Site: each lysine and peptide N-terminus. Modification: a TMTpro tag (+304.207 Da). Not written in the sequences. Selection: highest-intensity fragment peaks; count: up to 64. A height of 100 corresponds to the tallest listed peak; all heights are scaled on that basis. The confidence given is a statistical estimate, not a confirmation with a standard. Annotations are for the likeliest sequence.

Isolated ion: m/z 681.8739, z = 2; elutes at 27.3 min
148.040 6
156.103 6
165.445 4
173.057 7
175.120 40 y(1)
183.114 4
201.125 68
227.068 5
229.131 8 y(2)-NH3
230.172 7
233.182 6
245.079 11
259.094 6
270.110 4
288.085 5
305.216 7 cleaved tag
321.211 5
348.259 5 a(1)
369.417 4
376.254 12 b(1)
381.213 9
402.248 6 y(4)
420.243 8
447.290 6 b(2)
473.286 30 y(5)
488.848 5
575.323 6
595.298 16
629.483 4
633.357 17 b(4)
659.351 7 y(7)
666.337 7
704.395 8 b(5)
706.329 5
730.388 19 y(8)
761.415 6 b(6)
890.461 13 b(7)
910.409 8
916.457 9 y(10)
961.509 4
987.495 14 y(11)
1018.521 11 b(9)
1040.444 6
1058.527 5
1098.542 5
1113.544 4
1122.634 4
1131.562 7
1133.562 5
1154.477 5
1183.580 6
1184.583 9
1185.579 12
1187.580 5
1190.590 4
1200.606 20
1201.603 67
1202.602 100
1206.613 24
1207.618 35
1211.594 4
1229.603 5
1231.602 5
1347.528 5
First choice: AAGEAGEAGVAR
Confidence: 99%
Mods: only the fixed ones
Intensity explained: 28%
Bond coverage: 9 of 11
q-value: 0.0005
Measured neutral mass: 1361.733 Da
Order not shown by the fragments: G3-E4, V10-A11

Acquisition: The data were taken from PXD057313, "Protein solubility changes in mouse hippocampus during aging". The material is from Mus musculus. The study examines how protein solubility changes in the mouse hippocampus during aging, profiling soluble and insoluble protein fractions. Samples from different ages and fractions were labelled with 18-plex TMT, pooled, and fractionated by basic pH reverse phase chromatography, so each run holds all conditions. The sample: run type: fraction series; material: hippocampus; fraction: 15. Digestion: trypsin. Recorded with HCD fragmentation (instrument: Orbitrap Exploris 480).